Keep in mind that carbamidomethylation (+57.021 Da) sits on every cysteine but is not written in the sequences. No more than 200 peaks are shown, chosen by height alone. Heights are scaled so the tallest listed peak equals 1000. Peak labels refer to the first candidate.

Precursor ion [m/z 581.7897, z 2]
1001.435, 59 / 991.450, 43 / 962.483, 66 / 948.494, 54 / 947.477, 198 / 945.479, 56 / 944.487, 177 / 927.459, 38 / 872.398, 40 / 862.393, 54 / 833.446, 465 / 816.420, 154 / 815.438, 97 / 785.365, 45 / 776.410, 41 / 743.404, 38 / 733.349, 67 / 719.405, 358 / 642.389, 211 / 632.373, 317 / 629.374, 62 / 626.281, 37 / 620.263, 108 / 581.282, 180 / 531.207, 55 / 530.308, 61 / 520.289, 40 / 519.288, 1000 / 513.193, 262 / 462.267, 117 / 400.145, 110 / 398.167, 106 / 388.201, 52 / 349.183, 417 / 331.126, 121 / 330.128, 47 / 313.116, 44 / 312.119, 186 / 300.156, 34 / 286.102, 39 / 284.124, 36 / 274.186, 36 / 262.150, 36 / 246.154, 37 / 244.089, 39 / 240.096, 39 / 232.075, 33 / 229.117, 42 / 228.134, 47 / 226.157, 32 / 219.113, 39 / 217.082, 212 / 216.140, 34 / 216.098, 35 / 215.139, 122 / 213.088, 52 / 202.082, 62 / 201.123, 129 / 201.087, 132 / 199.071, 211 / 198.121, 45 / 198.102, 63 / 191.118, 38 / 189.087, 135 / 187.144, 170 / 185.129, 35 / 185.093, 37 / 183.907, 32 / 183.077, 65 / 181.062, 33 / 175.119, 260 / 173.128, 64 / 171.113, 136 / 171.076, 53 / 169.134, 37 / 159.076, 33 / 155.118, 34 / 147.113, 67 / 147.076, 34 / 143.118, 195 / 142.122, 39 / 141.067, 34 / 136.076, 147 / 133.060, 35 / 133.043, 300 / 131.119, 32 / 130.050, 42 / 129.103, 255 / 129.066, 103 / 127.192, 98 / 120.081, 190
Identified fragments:
519.288	y5
833.446	y8
349.183	y3
719.405	y7
632.373	y6
513.193	b5-H2O
175.119	y1
217.082	internal-SE
199.071	internal-SE-H2O
143.118	internal-IG-CO
312.119	b3-H2O
944.487	y9-H2O
816.420	y8-NH3
171.113	internal-IG
189.087	internal-SE-CO
201.087	b2
201.123	internal-SI
331.126	internal-SEN
462.267	y4
815.438	y8-H2O
962.483	y9
183.077	b2-H2O
173.128	internal-SI-CO
202.082	internal-NS
531.207	b5
330.128	b3
313.116	internal-SEN-H2O
520.289	y5 isotope
626.281	b6-H2O
262.150	y2
Top hit: (+42.01)-ASENSIGISSR [confident, 99%]
Chemical formula: C46H79N15O20
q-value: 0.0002
Observed mass: 1161.565 Da
Order not shown by the fragments: A1-S2

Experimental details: Protein digestion was performed with trypsin. Fragmentation = HCD.